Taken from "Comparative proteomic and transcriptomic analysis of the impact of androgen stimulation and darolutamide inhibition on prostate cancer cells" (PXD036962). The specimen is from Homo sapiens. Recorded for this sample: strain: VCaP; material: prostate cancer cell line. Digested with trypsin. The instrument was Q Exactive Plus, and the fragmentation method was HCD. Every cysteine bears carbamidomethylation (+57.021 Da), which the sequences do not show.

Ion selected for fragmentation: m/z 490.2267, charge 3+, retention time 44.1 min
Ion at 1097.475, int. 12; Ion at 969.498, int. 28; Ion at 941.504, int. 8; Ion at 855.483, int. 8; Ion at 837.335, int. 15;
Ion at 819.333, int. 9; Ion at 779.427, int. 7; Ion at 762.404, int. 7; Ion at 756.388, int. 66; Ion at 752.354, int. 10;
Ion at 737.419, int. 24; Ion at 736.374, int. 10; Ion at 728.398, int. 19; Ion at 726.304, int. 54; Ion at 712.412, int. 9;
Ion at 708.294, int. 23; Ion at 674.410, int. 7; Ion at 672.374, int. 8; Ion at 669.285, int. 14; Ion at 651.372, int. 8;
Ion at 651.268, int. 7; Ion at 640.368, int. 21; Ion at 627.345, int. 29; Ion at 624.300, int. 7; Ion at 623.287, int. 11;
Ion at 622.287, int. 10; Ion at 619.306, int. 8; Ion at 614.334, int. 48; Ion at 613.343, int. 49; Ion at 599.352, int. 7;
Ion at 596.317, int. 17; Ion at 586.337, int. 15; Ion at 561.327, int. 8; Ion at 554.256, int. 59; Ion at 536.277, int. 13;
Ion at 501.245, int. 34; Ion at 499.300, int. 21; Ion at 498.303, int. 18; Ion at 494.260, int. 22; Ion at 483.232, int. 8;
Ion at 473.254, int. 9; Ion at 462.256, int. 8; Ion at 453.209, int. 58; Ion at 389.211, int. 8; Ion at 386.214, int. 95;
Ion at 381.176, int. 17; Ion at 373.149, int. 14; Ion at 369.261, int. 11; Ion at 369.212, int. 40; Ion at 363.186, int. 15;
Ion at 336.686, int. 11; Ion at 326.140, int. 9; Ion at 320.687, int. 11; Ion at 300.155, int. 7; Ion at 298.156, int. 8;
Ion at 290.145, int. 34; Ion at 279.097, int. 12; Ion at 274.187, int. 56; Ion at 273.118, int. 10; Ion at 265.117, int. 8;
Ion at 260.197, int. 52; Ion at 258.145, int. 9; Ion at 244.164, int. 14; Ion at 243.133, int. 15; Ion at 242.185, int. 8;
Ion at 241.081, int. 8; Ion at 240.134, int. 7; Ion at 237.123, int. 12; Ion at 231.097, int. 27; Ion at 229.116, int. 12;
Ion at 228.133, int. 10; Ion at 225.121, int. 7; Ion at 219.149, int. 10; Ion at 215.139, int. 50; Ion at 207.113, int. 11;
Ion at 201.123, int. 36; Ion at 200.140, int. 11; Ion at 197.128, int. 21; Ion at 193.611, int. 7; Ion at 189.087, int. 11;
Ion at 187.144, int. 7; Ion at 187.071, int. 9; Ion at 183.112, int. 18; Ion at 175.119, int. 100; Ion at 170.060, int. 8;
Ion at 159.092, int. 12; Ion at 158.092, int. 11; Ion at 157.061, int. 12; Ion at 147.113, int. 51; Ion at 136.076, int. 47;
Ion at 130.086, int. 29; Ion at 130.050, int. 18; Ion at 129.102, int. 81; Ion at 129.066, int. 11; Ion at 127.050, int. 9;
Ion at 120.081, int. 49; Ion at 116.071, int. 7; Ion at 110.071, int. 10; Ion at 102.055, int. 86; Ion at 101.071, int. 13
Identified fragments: y(1) +R = 175.119, y(2) +D = 290.145, y(3) +Y = 453.209, y(4) +T = 554.256, y(5) +D = 669.285, y(6) +G = 726.304, y(9) +ELE = 1097.475, b(2)^2+ +KW = 158.092, b(4) +GE = 501.245, b(5) +L = 614.334, y(2)-NH3 = 273.118, y(5)-H2O = 651.268, y(5)-H2O^2+ = 326.140, y(6)-H2O = 708.294, y(7)-H2O = 837.335, b(2)-NH3 = 298.156, b(4)-H2O = 483.232, b(5)-H2O = 596.317, b(6)-H2O^2+ = 363.186, a(4) = 473.254, a(5) = 586.337, internal GEL = 300.155, internal WGE = 373.149, Imm-E = 102.055, Imm-Y = 136.076, Imm-W = 159.092
Best match: KWGELEGDTYDR (very high)
Modified residues: none; Formula: C64H93N17O23; Error: -3.2 ppm; Explained intensity: 34%; Backbone bonds with an ion: 10 of 11; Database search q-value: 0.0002; Source protein: 5-cytosine rRNA methyltransferase NSUN4 (NSUN4, Q96CB9); Residues: 240-251; Measured neutral mass: 1467.658 Da